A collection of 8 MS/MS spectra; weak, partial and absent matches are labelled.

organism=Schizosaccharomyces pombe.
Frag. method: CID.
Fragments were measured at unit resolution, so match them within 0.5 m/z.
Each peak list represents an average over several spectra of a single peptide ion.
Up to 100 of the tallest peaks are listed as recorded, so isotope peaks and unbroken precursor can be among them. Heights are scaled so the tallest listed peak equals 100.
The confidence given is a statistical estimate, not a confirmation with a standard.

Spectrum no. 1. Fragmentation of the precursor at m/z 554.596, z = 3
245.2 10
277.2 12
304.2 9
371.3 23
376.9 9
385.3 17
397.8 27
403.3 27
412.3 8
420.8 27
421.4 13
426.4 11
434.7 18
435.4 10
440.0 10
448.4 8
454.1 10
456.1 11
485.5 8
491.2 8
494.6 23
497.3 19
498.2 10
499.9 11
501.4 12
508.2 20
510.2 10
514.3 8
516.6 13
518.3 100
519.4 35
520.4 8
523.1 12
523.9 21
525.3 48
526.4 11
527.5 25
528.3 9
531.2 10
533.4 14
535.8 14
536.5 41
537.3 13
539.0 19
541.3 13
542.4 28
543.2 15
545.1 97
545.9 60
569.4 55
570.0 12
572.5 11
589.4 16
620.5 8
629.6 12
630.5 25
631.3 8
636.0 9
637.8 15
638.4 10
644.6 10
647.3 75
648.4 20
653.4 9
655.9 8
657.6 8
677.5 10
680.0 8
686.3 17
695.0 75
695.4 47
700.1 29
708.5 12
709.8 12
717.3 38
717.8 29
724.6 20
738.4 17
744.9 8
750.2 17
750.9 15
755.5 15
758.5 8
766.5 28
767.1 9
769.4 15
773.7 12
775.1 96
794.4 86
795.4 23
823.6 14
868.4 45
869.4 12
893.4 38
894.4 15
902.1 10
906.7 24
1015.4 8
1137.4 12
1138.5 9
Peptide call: IC[+57.0215]NHPFVFEDVER
Probability correct: 99%
Peak identities: 304.2: y2, 385.3: b6(2+) or y3-18, 397.8: y6(2+), 403.3: y3, 434.7: b7(2+), 497.3: a4, 508.2: b4-17 or b8(2+), 518.3: y4, 519.4: y4+i, 525.3: b4, 526.4: b4+i, 569.4: y9(2+), 630.5: b10(2+), 637.8: y10(2+), 647.3: y5, 648.4: y5+i, 680.0: b11(2+), 695.0: y11(2+), 769.4: b6, 775.1: y12(2+), 794.4: y6, 795.4: y6+i, 868.4: b7, 869.4: b7+i, 893.4: y7, 894.4: y7+i

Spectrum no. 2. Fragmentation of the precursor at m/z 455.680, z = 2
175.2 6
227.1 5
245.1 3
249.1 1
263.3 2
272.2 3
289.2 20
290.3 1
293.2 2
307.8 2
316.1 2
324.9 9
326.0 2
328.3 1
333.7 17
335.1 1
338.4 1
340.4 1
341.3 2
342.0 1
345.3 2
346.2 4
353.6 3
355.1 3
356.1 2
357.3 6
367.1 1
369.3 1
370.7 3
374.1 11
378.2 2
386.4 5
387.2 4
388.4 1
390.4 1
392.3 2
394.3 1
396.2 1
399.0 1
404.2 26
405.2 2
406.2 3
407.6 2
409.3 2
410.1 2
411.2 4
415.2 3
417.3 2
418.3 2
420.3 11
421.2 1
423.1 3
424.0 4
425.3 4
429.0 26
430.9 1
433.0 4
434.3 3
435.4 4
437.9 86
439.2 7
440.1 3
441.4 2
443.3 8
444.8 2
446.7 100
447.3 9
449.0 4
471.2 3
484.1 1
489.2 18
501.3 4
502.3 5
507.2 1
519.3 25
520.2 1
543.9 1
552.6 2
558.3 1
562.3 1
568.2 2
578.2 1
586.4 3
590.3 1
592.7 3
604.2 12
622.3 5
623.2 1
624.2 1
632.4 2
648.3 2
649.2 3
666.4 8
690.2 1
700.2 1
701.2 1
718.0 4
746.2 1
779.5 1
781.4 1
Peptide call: EDFDDNR
Probability correct: 98%
Peak identities: 175.2: y1, 227.1: b2-18, 245.1: b2, 272.2: y2-17, 289.2: y2, 324.9: y5-18(2+), 333.7: y5(2+), 374.1: b3-18, 404.2: y3, 405.2: y3+i, 446.7: prec-18(2+), 489.2: b4-18, 501.3: y4-18, 502.3: y4-17, 519.3: y4, 520.2: y4+i, 604.2: b5-18, 622.3: b5, 623.2: b5+i, 648.3: y5-18, 666.4: y5

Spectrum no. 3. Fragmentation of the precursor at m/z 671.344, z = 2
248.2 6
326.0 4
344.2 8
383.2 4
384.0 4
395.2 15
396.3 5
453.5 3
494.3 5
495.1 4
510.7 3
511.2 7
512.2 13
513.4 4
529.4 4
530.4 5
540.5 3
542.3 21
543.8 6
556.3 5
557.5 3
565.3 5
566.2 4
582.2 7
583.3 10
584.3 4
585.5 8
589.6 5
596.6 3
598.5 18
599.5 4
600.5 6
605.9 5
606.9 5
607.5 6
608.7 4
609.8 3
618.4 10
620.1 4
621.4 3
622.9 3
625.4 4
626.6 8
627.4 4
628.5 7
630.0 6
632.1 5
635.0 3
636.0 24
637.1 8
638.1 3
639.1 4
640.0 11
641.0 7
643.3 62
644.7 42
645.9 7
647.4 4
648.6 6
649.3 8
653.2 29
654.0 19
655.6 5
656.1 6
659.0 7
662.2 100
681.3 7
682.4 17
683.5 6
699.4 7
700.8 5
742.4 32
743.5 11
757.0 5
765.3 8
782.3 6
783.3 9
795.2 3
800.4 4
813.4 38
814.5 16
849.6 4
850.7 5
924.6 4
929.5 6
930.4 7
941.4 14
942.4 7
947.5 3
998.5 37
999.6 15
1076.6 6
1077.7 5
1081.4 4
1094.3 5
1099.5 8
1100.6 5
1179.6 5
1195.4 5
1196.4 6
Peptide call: AGNTGQAVTFFTK
Probability correct: 99%
Peak identities: 248.2: y2, 344.2: b4, 383.2: b5-18, 395.2: y3, 396.3: y3+i, 511.2: b6-18, 512.2: b6-17, 542.3: y4, 582.2: b7-18, 583.3: b7-17, 584.3: b7-17+i, 598.5: y11-18(2+), 636.0: y12(2+), 643.3: y5, 662.2: prec-18(2+), 681.3: b8-18, 699.4: b8, 742.4: y6, 743.5: y6+i, 782.3: b9-18, 783.3: b9-17, 800.4: b9, 813.4: y7, 814.5: y7+i, 929.5: b10-18, 930.4: b10-17, 941.4: y8, 942.4: y8+i, 947.5: b10, 998.5: y9, 999.6: y9+i, 1099.5: y10, 1100.6: y10+i

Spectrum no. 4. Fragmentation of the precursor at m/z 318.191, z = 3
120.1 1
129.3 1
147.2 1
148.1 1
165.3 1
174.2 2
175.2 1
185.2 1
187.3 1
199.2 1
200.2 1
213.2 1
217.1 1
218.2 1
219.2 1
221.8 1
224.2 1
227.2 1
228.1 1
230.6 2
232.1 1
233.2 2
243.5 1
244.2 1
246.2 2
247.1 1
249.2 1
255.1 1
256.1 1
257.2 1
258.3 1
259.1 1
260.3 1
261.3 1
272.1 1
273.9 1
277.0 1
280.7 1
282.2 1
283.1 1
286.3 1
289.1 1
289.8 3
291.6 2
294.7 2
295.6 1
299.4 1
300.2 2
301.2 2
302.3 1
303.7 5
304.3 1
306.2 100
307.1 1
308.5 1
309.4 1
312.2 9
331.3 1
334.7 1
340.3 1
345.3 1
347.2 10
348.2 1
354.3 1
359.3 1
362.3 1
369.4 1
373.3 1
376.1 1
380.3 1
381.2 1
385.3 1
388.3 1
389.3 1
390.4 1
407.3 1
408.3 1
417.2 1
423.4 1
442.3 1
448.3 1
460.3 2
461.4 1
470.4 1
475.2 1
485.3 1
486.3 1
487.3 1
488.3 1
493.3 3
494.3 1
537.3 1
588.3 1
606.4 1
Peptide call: EHIILTAR
Probability correct: 90%
Peak identities: 246.2: y2, 303.7: b5(2+), 312.2: prec-18(3+), 347.2: y3, 493.3: b4, 494.3: b4+i

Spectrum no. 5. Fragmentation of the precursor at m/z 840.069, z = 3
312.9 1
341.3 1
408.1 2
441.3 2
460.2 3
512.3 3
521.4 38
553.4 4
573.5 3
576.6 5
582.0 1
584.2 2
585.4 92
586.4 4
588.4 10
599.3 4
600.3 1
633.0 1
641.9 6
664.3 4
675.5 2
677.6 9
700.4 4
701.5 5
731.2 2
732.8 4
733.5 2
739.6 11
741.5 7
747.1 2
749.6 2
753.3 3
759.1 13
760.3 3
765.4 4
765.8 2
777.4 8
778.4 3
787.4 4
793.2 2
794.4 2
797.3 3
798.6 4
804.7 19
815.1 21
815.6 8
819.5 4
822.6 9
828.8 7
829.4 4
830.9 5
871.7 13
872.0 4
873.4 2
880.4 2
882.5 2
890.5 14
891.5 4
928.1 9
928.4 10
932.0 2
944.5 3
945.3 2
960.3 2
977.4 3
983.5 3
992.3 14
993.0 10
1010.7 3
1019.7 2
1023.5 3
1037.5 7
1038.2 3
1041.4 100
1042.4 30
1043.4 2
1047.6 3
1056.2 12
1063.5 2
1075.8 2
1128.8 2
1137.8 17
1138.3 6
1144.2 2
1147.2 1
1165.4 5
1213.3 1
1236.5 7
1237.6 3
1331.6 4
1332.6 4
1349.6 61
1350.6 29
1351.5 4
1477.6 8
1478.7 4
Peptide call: DEYQQLLFQALKPDETGM[+15.9949]YGR
Probability correct: 99%
Peak identities: 408.1: b3, 521.4: y9(2+), 585.4: y10(2+), 599.3: y5, 600.3: y5+i, 641.9: y11(2+), 664.3: b5, 675.5: b11(2+), 677.6: y12(2+), 700.4: y6, 739.6: b12(2+), 741.5: y13(2+), 759.1: y19(3+) or b6-18, 777.4: b6, 778.4: b6+i, 815.1: y14(2+), 829.4: y7, 871.7: y15(2+), 873.4: b7-17, 890.5: b7, 891.5: b7+i, 928.4: y16(2+), 944.5: y8, 992.3: y17(2+), 1037.5: b8, 1041.4: y9, 1042.4: y9+i, 1056.2: y18(2+), 1137.8: y19(2+), 1144.2: b19(2+), 1165.4: b9, 1236.5: b10, 1237.6: b10+i, 1349.6: b11, 1350.6: b11+i, 1477.6: b12, 1478.7: b12+i

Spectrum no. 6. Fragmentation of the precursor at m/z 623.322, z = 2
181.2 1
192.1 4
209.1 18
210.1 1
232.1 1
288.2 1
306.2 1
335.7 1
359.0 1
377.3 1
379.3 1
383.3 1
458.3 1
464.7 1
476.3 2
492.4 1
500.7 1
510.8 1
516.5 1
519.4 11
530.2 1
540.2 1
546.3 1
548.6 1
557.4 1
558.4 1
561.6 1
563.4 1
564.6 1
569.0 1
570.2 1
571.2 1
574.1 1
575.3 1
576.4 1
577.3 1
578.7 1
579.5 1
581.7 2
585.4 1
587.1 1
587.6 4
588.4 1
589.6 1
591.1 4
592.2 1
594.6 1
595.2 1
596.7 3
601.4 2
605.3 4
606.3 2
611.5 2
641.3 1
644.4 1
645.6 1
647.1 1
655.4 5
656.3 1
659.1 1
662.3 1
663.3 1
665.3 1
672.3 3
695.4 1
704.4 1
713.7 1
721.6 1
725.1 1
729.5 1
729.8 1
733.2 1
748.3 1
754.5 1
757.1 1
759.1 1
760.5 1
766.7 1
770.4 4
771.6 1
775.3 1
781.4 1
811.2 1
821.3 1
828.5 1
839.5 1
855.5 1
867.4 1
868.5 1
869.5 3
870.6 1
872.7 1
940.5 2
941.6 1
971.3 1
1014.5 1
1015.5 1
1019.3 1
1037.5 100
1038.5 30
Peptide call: AHPAVDYLFGR
Probability correct: 99%
Peak identities: 192.1: b2-17, 209.1: b2, 519.4: y9(2+), 655.4: y5, 656.3: y5+i, 770.4: y6, 771.6: y6+i, 869.5: y7, 870.6: y7+i, 940.5: y8, 941.6: y8+i, 1037.5: y9, 1038.5: y9+i

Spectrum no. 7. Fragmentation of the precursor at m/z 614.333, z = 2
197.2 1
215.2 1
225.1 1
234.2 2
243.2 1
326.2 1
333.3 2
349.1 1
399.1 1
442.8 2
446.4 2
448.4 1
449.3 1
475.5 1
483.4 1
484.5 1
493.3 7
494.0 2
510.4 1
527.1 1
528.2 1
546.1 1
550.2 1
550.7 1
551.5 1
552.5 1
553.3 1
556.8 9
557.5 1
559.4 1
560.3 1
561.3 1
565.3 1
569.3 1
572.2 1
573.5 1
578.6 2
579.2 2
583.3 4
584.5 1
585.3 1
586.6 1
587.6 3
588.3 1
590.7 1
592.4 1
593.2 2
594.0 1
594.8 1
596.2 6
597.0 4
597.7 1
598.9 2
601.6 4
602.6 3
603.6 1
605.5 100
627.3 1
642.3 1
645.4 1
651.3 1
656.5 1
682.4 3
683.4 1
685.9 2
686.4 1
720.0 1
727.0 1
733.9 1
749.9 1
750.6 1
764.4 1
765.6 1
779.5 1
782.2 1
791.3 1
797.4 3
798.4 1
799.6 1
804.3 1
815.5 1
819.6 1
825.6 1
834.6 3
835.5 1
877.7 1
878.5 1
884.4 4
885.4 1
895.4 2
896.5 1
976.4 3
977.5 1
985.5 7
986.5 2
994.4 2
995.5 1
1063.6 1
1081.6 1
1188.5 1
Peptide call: EITSDVHLVSK
Probability correct: 99%
Peak identities: 493.3: y9(2+), 583.3: y5, 605.5: prec-18(2+), 682.4: y6, 683.4: y6+i, 797.4: y7, 798.4: y7+i, 884.4: y8, 885.4: y8+i, 976.4: b9-18, 977.5: b9-18+i, 985.5: y9, 986.5: y9+i, 994.4: b9, 995.5: b9+i

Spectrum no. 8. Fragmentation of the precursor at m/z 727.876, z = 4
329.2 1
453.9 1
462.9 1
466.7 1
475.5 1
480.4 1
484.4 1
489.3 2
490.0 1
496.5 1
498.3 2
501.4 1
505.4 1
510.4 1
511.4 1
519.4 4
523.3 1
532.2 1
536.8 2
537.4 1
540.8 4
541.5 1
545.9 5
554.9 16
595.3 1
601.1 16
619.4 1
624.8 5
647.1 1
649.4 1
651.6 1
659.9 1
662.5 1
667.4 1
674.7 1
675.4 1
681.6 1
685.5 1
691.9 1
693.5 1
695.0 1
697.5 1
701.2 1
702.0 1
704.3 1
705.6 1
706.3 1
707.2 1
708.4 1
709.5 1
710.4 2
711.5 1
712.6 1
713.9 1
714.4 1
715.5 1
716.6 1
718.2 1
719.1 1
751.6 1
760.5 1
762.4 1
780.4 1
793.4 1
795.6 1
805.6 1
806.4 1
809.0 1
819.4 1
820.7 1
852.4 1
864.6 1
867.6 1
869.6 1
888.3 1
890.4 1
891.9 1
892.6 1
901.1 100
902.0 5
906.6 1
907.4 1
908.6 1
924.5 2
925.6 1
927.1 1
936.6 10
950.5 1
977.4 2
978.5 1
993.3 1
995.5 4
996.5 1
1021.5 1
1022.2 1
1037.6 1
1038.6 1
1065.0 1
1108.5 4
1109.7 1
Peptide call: EHLSSLISGLAPSDLNAM[+15.9949]SLGLSHSLSR
Probability correct: 60%
Peak identities: 519.4: b10(2+), 554.9: b11(2+), 601.1: y17(3+), 624.8: y18(3+), 710.4: y21(3+), 901.1: y17(2+), 924.5: b9, 925.6: b9+i, 936.6: y18(2+), 1108.5: b11, 1109.7: b11+i